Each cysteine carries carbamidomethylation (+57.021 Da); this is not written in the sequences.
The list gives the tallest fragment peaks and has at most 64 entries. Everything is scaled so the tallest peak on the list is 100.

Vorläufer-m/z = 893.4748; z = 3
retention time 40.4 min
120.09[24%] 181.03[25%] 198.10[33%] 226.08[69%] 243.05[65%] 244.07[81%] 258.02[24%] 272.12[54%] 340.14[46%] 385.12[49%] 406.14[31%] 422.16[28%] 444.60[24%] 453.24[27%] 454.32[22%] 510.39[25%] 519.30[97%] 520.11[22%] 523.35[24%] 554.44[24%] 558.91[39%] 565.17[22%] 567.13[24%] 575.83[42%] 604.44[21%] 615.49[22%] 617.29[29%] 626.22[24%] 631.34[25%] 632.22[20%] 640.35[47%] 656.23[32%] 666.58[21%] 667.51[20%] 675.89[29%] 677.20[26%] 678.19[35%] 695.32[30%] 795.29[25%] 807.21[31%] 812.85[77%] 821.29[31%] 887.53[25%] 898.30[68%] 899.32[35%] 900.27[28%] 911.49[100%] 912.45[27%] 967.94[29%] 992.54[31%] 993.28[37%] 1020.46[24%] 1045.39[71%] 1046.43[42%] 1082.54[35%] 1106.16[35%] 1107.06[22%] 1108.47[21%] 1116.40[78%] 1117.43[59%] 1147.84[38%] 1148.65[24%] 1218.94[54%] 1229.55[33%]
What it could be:
1) QNPQNLTQILEAVIAFGNAHLMQK (confidence 99%)
Theoretical neutral mass: 2677.4010 Da | Mass error: +0.6 ppm | Cleavages seen: 13 of 23 | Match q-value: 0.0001 | Protein match: General transcription factor IIH subunit 3 (Tfb4, Q8SZ89) | Residues: 33-56 | Observed mass: 2677.403 Da
Marked peaks:
120.09[24%](immonium F) 181.03[25%](unassigned) 198.10[33%](unassigned) 226.08[69%](unassigned) 243.05[65%](b(2)) 244.07[81%](unassigned) 258.02[24%](y(2)-NH3) 272.12[54%](unassigned) 340.14[46%](b(3)) 385.12[49%](unassigned) 406.14[31%](y(3)) 422.16[28%](unassigned) 444.60[24%](unassigned) 453.24[27%](unassigned) 454.32[22%](unassigned) 510.39[25%](unassigned) 519.30[97%](y(4)) 520.11[22%](y(4) iso1) 523.35[24%](y(9) 2+) 554.44[24%](unassigned) 558.91[39%](y(10) 2+) 565.17[22%](b(5)-NH3) 567.13[24%](unassigned) 575.83[42%](unassigned) 604.44[21%](unassigned) 615.49[22%](y(11) 2+) 617.29[29%](unassigned) 626.22[24%](unassigned) 631.34[25%](unassigned) 632.22[20%](unassigned) 640.35[47%](unassigned) 656.23[32%](y(5)) 666.58[21%](unassigned) 667.51[20%](unassigned) 675.89[29%](b(12) 2+) 677.20[26%](b(6)-H2O) 678.19[35%](unassigned) 695.32[30%](b(6)) 795.29[25%](unassigned) 807.21[31%](unassigned) 812.85[77%](unassigned) 821.29[31%](y(15) 2+) 887.53[25%](parent-H2O 3+) 898.30[68%](y(8)) 899.32[35%](y(8) iso1) 900.27[28%](unassigned) 911.49[100%](unassigned) 912.45[27%](unassigned) 967.94[29%](unassigned) 992.54[31%](y(18) 2+) 993.28[37%](unassigned) 1020.46[24%](b(9)-NH3) 1045.39[71%](y(9)) 1046.43[42%](y(9) iso1) 1082.54[35%](unassigned) 1106.16[35%](y(20) 2+) 1107.06[22%](unassigned) 1108.47[21%](unassigned) 1116.40[78%](y(10)) 1117.43[59%](y(10) iso1) 1147.84[38%](unassigned) 1148.65[24%](unassigned) 1218.94[54%](y(22) 2+) 1229.55[33%](y(11))

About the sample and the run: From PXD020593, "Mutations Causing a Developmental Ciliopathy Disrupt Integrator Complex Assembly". Species listed for the study: Drosophila melanogaster and Homo sapiens. The sample: strain: S2. Proteins were digested with trypsin. Note that the instrument was Orbitrap Fusion. Fragment masses are of low resolution, good to about 0.5 m/z.